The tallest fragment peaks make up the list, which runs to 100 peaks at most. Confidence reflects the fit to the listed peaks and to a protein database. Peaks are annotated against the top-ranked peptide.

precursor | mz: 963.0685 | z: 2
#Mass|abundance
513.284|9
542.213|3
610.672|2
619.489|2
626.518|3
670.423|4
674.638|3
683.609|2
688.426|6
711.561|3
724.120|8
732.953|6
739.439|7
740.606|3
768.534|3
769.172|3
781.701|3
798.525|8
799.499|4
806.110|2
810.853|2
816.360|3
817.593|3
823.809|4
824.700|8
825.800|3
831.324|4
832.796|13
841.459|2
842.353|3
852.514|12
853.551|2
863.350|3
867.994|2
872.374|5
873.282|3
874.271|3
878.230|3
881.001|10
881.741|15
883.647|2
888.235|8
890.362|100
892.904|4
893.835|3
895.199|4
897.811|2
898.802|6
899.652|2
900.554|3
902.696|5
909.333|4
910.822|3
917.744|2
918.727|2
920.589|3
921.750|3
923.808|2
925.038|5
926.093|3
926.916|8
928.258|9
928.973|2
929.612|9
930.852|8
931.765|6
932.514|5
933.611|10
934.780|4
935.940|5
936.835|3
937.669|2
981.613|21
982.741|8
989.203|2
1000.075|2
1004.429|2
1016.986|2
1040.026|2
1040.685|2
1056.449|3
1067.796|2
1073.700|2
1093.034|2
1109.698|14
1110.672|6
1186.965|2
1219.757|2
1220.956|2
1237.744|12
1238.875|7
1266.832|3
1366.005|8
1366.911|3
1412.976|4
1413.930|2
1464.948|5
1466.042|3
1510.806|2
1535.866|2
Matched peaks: 513.284: b4 | 739.439: b6 | 852.514: b7 | 1109.698: b9 | 1237.744: b10 | 1464.948: b12 | 732.953: b12^2 | 1510.806: y13-NH3 | 1219.757: b10-H2O | 881.001: b15-H2O^2
ID: IQRDILLEKKKVAQDQ
Confidence in the match: 90%
Competing matches: n/a
PTMs: none | Formula: C84H149N25O26 | Monoisotopic mass: 1924.1106 Da | Share of listed intensity explained: 15% | Bond coverage: 6 of 15 | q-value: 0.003 | Source protein: Mannosyl-oligosaccharide 1,2-alpha-mannosidase IA (MAN1A1, P33908) | Protein's organism: Homo sapiens | Observed mass: 1924.122 Da | Stretches of unproven order: I1-D4, E8-K9, K11-V12, A13-Q16

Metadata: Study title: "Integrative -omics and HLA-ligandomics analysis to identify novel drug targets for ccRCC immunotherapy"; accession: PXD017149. The sample under study is from Homo sapiens. These are peptides measured without any protease digest. Fragmentation by CID; spectra measured on LTQ Orbitrap.